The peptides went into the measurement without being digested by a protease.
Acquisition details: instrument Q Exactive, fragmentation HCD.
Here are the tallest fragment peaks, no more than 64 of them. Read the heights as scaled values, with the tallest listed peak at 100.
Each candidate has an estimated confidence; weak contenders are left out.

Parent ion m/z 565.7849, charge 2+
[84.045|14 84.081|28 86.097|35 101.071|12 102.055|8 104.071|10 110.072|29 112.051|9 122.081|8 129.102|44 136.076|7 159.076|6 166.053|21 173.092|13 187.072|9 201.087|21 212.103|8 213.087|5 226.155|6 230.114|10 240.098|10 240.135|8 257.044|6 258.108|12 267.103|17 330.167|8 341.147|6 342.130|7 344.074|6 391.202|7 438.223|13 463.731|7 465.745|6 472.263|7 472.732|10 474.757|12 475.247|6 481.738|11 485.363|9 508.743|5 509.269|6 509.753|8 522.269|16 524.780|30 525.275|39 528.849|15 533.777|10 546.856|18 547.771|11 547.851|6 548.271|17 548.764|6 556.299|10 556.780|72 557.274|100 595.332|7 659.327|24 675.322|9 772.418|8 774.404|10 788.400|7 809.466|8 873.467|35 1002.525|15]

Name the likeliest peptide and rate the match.
QETLHRVTM(ox)
Certainty: high, 99%

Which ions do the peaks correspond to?
  84.045 immonium E-H2O
  86.097 immonium L/I
  101.071 a(1)
  102.055 immonium E
  110.072 immonium H
  166.053 y(1)
  230.114 a(2)
  240.098 b(2)-H2O
  258.108 b(2)
  267.103 y(2)
  330.167 y(5)^2
  341.147 b(3)-H2O
  342.130 b(3)-NH3
  474.757 b(8)-NH3^2
  522.269 y(4)
  556.780 prec-H2O^2
  557.274 prec-NH3^2
  595.332 y(5)-CH4SO
  659.327 y(5)
  772.418 y(6)
  809.466 y(7)-CH4SO
  873.467 y(7)

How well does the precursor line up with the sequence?
Calculated m/z 565.7848 implies an error of +0.2 ppm.

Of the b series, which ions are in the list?
b2.